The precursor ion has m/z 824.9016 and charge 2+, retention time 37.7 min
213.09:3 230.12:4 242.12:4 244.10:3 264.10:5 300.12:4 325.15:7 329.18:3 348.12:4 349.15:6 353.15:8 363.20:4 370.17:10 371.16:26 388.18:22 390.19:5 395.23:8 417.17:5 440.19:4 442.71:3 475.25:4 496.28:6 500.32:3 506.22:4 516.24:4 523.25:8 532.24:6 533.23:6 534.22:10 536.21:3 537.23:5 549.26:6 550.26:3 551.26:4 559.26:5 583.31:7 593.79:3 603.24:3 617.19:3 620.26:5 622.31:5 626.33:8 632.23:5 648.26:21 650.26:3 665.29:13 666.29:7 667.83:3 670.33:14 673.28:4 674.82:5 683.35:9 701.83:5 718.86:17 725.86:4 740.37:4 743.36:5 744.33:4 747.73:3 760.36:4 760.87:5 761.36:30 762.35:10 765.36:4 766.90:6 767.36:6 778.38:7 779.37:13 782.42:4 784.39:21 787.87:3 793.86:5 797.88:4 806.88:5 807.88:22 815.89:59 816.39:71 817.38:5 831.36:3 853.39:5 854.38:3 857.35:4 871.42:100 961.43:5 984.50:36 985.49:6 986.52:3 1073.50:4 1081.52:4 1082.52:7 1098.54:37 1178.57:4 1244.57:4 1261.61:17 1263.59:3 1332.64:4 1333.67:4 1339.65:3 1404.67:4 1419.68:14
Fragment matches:
m/z 395.23: y3 +FTK
m/z 496.28: y4 +T
m/z 583.31: y5 +S
m/z 670.33: y6 +S
m/z 784.39: y7 +N
m/z 871.42: y8 +S
m/z 984.50: y9 +I
m/z 1098.54: y10 +N
m/z 1261.61: y11 +Y
m/z 1332.64: y12 +A
m/z 1419.68: y13 +S
m/z 760.87: y14²⁺ +T
m/z 230.12: b2 +QT
m/z 388.18: b4 +SA
m/z 551.26: b5 +Y
m/z 665.29: b6 +N
m/z 778.38: b7 +I
m/z 767.36: y7-NH3
m/z 853.39: y8-H2O
m/z 854.38: y8-NH3
m/z 1081.52: y10-NH3
m/z 1244.57: y11-NH3
m/z 622.31: y11-H2O²⁺
m/z 701.83: y13-NH3²⁺
m/z 213.09: b2-NH3
m/z 300.12: b3-NH3
m/z 370.17: b4-H2O
m/z 371.16: b4-NH3
m/z 533.23: b5-H2O
m/z 534.22: b5-NH3
m/z 648.26: b6-NH3
m/z 760.36: b7-H2O
m/z 761.36: b7-NH3
m/z 961.43: b9-H2O
m/z 523.25: a5
m/z 815.89: parent-H2O²⁺
m/z 816.39: parent-NH3²⁺
m/z 349.15: int. AYN
Assignment: QTSAYNISNSSTFTK [0.99]
Monoisotopic mass: 1647.7740 Da
Mass error: +8.9 ppm
Explained intensity: 66%
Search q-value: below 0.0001
Neutral mass: 1647.789 Da

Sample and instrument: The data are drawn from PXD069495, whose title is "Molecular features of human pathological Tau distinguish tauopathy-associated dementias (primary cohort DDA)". This sample is of Homo sapiens origin. Sample details: material: cerebral cortex; clinical group: Alzheimer disease; extract: sarkosyl-insoluble fraction. Protein digestion was performed with trypsin. Spectra from timsTOF Pro.